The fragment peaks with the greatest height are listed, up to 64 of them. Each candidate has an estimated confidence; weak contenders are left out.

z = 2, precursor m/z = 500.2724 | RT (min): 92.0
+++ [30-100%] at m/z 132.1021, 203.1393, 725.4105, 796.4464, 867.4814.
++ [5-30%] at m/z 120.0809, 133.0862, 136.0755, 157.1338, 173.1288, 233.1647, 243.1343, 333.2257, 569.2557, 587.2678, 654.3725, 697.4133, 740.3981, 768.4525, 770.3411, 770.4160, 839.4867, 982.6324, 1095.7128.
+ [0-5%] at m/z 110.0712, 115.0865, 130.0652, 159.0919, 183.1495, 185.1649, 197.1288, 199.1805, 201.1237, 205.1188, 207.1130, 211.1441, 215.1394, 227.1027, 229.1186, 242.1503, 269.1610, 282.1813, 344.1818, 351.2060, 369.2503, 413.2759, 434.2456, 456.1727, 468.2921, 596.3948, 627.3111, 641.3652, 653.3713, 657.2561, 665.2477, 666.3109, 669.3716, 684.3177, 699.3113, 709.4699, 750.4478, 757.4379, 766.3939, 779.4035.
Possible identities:
  QEESIPIAL, 75%
  EEEKAPLAL, 20%
Precursor neutral mass: 998.530 Da
Peak annotations, taking the likeliest candidate:
  132.1021 y(1)
  203.1393 y(2)
  413.2759 y(4)
  587.2678 b(5)
  684.3177 b(6)
  456.1727 b(4)-H2O
  569.2557 b(5)-H2O
  666.3109 b(6)-H2O
Probable co-eluting peptide: RPTLWAAAL/2 at m/z 499.79, with b(4) 468.2921, b(5) 654.3725, b(6) 725.4105, b(7) 796.4464, b(8) 867.4814

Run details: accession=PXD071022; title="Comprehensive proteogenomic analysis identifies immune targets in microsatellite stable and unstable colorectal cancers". This one is from Homo sapiens. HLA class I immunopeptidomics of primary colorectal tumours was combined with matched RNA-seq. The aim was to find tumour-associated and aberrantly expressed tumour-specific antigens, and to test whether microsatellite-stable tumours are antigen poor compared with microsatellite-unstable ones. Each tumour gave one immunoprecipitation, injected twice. Conditions of this sample: material: primary tumor tissue (colon); clinical group: colorectal adenocarcinoma; extract: HLA class I peptides (W6/32 immunoprecipitation). The analysis was done without digesting the sample with a protease. Data acquired on Orbitrap Ascend.